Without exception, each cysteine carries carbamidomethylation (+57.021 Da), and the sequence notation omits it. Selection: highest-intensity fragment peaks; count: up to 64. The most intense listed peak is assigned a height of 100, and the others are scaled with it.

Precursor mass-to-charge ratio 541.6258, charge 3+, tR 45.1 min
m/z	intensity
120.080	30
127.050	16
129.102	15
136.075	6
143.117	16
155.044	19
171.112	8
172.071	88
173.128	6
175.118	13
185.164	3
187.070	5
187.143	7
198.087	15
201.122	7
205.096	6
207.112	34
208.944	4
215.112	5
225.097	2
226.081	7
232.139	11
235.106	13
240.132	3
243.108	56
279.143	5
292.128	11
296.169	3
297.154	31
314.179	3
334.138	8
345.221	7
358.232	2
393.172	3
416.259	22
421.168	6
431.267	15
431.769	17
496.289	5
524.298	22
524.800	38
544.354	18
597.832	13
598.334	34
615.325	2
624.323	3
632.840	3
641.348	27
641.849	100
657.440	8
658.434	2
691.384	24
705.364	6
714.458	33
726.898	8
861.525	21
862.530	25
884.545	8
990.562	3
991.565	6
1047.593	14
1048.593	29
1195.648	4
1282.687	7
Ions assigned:
  175.118 y1
  232.139 y2
  345.221 y3
  416.259 y4
  544.354 y5
  657.440 y6
  714.458 y7
  861.525 y8
  431.267 y8^2
  990.562 y9
  1047.593 y10
  524.298 y10^2
  597.832 y11^2
  641.348 y12^2
  172.071 b2
  243.108 b3
  632.840 y12-NH3^2
  155.044 b2-NH3
  225.097 b3-H2O
  226.081 b3-NH3
  215.112 a3
  143.117 int. AV-CO
  171.112 int. AV
  187.070 int. GE
  205.096 int. FG
  207.112 int. SF-CO
  235.106 int. SF
  292.128 int. SFG
  334.138 int. FGE
  421.168 int. SFGE
  120.080 imm F
Proposed sequence: GNAVSFGEFGLKAIGR - confident
Mods: none | Theoretical neutral mass: 1621.8576 Da | Precursor error: -1.3 ppm | Cleavages seen: 14 of 15 | Neutral mass: 1621.856 Da

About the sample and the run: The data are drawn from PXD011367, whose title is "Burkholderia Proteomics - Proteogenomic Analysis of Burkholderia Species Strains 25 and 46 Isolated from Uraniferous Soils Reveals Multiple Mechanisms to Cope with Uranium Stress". organism=Burkholderia sp. H5.7(2011). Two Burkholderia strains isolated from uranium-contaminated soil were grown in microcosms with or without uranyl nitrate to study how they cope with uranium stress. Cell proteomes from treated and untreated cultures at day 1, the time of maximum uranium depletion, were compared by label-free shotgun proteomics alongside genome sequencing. Sample details: strain: SRS-46; genome: SAMN08567954; material: cells; treatment: uranyl nitrate; dose: 1000 µM uranium; time: 1 day; medium: 4 M medium with 0.04% yeast extract. The peptides result from digestion with trypsin. Data acquired on Q Exactive.